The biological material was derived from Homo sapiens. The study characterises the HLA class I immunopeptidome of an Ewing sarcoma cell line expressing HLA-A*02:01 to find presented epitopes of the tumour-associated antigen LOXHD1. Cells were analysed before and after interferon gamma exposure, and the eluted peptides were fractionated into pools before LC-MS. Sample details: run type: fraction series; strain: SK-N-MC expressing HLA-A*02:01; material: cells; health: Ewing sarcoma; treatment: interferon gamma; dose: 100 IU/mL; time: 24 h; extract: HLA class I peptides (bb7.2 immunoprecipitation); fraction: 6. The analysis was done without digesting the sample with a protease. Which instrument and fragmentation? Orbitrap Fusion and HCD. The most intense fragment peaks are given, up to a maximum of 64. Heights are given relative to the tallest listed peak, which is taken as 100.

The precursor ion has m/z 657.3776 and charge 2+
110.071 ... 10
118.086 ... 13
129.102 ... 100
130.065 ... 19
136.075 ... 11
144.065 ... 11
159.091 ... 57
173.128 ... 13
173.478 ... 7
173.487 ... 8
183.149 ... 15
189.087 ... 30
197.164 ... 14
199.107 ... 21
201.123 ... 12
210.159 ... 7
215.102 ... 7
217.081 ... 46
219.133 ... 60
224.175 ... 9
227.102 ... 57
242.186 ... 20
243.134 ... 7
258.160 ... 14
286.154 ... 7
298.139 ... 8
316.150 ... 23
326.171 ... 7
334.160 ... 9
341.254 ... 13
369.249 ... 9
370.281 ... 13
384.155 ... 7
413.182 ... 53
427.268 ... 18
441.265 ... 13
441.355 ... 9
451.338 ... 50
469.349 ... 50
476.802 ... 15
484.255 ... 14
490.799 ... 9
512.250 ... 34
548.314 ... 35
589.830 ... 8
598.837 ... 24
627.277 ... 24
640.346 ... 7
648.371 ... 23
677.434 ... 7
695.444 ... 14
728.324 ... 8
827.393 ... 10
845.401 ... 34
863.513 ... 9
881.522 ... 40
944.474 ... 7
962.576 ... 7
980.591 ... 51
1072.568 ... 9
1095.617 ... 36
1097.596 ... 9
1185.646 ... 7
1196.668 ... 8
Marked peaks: 118.086 y1 +V; 219.133 y2 +T; 334.160 y3 +D; 845.401 y7; 944.474 y8 +V; 1072.568 y9 +K; 1185.646 y10 +L; 242.186 b2 +KL; 370.281 b3 +K; 469.349 b4 +V; 695.444 b6 +PE; 881.522 b7 +W; 441.265 b7^2; 980.591 b8 +V; 490.799 b8^2; 1095.617 b9 +D; 548.314 b9^2; 1196.668 b10 +T; 598.837 b10^2; 201.123 y2-18; 316.150 y3-18; 827.393 y7-18; 224.175 b2-18; 451.338 b4-18; 677.434 b6-18; 863.513 b7-18; 962.576 b8-18; 589.830 b10-18^2; 441.355 a4; 648.371 precursor-18^2; 189.087 int DT-28; 199.107 int PE-28; 215.102 int VD; 217.081 int DT; 227.102 int PE; 258.160 int WV-28; 286.154 int WV; 326.171 int VPE; 341.254 int LKV; 413.182 int PEW; 512.250 int VPEW; 627.277 int PEWVD; 728.324 int PEWVDT; 159.091 immonium W
Candidate: KLKVPEWVDTV (confidence 99%)
Chemical formula: C62H100N14O17
Calculated monoisotopic mass: 1312.7391 Da
Mass error: +1.2 ppm
Backbone bonds with an ion: 9 of 10
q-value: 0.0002
Protein: Small ribosomal subunit protein eS19 (RPS19, P39019)
Measured neutral mass: 1312.741 Da
Order not fixed by the main ion series: P5-E6